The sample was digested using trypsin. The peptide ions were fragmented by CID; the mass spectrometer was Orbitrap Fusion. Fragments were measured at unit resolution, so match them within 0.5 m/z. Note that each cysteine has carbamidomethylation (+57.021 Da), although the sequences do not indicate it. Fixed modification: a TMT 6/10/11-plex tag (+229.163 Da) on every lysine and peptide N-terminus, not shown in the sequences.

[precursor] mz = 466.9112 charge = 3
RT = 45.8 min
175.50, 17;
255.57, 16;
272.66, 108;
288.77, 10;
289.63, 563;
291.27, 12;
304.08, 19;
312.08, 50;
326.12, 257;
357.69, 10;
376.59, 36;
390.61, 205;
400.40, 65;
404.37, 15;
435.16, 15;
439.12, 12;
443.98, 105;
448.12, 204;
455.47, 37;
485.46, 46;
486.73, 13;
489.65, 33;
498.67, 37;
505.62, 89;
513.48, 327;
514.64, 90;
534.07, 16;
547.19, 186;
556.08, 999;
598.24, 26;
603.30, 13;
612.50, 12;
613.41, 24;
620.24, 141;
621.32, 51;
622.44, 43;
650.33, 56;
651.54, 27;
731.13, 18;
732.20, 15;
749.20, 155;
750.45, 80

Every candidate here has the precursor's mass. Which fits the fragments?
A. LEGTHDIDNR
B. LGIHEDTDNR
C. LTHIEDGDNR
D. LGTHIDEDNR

LGIHEDTDNR, candidate B. Matched fragment ions of the b and y series: 6 for A, 16 for B, 8 for C and 8 for D.

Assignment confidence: very strong
Peak labels: 289.63 y2; 505.62 y4; 620.24 y5; 749.20 y6; 443.98 y7^2+; 400.40 b2; 513.48 b3; 650.33 b4; 326.12 b4^2+; 390.61 b5^2+; 448.12 b6^2+; 498.67 b7^2+; 556.08 b8^2+; 547.19 b8-18^2+; 485.46 a3; 514.64 b3 13C; 621.32 y5 13C